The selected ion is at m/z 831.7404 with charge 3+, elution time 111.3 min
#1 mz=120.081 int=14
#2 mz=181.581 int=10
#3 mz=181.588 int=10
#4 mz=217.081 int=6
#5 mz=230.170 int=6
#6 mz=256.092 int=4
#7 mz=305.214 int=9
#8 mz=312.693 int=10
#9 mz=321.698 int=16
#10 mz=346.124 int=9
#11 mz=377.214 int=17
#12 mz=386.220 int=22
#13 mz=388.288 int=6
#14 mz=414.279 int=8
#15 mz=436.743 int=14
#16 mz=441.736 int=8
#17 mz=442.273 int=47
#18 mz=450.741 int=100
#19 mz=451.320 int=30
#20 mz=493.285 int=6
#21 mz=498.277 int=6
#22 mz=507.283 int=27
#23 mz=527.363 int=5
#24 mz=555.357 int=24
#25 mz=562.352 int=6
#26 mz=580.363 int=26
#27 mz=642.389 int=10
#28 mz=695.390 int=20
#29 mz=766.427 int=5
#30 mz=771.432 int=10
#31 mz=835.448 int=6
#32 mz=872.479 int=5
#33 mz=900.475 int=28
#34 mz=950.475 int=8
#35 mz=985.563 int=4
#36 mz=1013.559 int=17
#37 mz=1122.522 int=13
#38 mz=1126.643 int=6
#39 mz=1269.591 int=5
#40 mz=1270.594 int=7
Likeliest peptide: [TMTpro]-HISEELLFGDDS[Phospho]ADEK[TMTpro]
Conf.: 0.99
Modifications: a TMTpro tag on the N-terminus, phosphorylation on S12 and a TMTpro tag on K16 | Elemental formula: C93[13C]14H168N21[15N]4O40P | Precursor error: +1.0 ppm | Matched intensity: 90% | Cleavages seen: 11 of 15 | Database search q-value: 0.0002 | Observed mass: 2492.199 Da
Peak annotations: imm. F at 120.081, internal SE at 217.081, tag ion at 305.214, b3-H2O++ at 312.693, b3++ at 321.698, internal SEE at 346.124, b4-H2O++ at 377.214, b4++ at 386.220, a1 at 414.279, b5-H2O++ at 441.736, b1 at 442.273, b5++ at 450.741, y1 at 451.320, b6-H2O++ at 498.277, b6++ at 507.283, a2 at 527.363, b2 at 555.357, y2-H2O at 562.352, y2 at 580.363, b3 at 642.389, y3 at 695.390, y4 at 766.427, b4 at 771.432, y5-H3PO4 at 835.448, a5 at 872.479, b5 at 900.475, y6-H3PO4 at 950.475, a6 at 985.563, b6 at 1013.559, y8-H3PO4 at 1122.522, b7 at 1126.643, y9-H3PO4 at 1269.591, y9-H3PO4 M+1 at 1270.594

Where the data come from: Species of origin: Plasmodium falciparum 3D7. Sample conditions: strain: 3D7; material: schizonts; treatment: compound 2 for 2 h then washout for 15 min; extract: phosphopeptides (SMOAC TiO2 and Fe-NTA), high pH reversed-phase fraction; tmt mix: PKG-GFP control, pkg T695A and pkg T695E lines (rapamycin treated), 3 biological x 2 technical replicates; fraction: 4. Peptides were generated by digestion with trypsin. The instrument was Orbitrap Eclipse, and the fragmentation method was HCD.